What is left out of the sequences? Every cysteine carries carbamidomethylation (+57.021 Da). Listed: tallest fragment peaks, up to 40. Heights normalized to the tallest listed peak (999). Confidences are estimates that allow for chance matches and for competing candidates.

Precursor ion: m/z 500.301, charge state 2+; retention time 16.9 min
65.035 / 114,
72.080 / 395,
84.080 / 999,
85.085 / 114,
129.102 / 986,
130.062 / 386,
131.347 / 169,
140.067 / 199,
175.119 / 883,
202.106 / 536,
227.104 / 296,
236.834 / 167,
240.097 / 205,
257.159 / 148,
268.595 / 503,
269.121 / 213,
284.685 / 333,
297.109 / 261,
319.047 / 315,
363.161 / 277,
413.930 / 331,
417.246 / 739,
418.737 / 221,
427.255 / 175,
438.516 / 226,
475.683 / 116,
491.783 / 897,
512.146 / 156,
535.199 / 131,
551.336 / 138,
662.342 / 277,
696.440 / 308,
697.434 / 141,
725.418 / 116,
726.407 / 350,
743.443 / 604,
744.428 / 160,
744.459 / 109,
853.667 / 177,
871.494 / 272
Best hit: KQQVVIER, probability 99%
Chemical formula: C43H78N14O13
Monoisotopic mass: 998.5873 Da
Matched intensity: 43%
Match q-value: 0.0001
Residues the ladder does not order: Q3-V5
Annotated peaks: imm. K-NH3 at 84.080 | precursor-NH3++ at 491.783 | y1 at 175.119 | y3 at 417.246 | y6 at 743.443 | imm. V at 72.080 | y6-NH3 at 726.407 | b6 at 696.440 | y7 at 871.494 | b2 at 257.159 | imm. K-NH3 iso1 at 85.085

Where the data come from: The sample was prepared from Haloferax mediterranei ATCC 33500. Recorded for this sample: strain: R-4 (ATCC 33500); material: membrane fraction (detergent micelles); genotype: wild type; treatment: anaerobic with 50 mM nitrate (denitrifying); time: 6 days anaerobic incubation; medium: 20% salt water with 0.5% yeast extract; extract: Triton X-100 solubilised membrane proteins; method: reversed-phase peptide LC, positive ESI QTOF, Auto MS/MS. Proteolytic enzyme: trypsin. Dissociation method: CID.